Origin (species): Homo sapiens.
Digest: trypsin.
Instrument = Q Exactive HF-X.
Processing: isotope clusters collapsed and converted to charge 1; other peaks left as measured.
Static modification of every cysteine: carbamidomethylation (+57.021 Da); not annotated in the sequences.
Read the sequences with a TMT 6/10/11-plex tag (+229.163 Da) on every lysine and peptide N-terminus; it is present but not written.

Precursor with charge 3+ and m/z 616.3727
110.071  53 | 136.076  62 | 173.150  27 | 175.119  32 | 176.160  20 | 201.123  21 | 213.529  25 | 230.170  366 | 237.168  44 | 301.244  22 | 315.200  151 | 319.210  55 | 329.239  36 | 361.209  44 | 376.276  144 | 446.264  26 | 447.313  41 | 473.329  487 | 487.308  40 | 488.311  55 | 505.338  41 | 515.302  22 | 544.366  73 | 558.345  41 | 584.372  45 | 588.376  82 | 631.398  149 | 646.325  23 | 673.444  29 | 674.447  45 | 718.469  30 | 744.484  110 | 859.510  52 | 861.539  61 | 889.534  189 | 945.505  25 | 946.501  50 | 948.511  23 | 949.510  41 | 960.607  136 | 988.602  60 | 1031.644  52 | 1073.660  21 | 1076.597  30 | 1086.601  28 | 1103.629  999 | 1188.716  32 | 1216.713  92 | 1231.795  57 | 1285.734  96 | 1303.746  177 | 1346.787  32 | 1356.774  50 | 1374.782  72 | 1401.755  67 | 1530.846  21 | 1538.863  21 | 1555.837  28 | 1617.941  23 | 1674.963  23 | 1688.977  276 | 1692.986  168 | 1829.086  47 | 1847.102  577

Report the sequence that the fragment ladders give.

Precursor (3+) at m/z 616.3727: neutral mass 1846.096 Da.

y series, C-terminal residue first, counted from water plus a proton (19.018):
y1 376.276: +357.258 = K(+229.16)
y2 473.329: +97.053 = P
y3 544.366: +71.037 = A
y4 631.398: +87.032 = S
y5 744.484: +113.086 = L/I
y6 859.510: +115.026 = D
Intact peptide (MH+) less the final y ion: 987.59 = a gap (residues unknown)

Take a proton (1.007) as the start and read the b series from the N-terminus:
b1 361.209: +360.202 = M with the terminal +229.16
b2 718.469: +357.260 = K(+229.16)
b4 889.534: +171.065 = possibly G + N
b5 988.602: +99.068 = V
b6 1103.629: +115.027 = D
b7 1216.713: +113.084 = L/I
b8 1303.746: +87.033 = S
b9 1374.782: +71.036 = A
MH+ - H2O - last b ion: 454.31 = possibly K(+229.16) + P

Putting the steps together: MK[171.065]VDLSAPK. This is not a full sequence. Any L could be I.

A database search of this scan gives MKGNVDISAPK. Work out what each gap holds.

171.065: GN, 171.064 by calculation
The whole peptide comes to 1846.095 Da, against 1846.096 measured.

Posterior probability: 0.99
Peak annotations: 376.276 is y1, 473.329 is y2, 237.168 is y2²⁺, 544.366 is y3, 631.398 is y4, 744.484 is y5, 859.510 is y6, 361.209 is b1, 718.469 is b2, 889.534 is b4, 988.602 is b5, 1103.629 is b6, 1216.713 is b7, 1303.746 is b8, 1374.782 is b9, 1086.601 is b6-NH3, 1285.734 is b8-H2O, 1356.774 is b9-H2O, 861.539 is a4, 960.607 is a5, 1188.716 is a7, 1346.787 is a9, 1847.102 is precursor, 201.123 is int IS, 230.170 is whole tag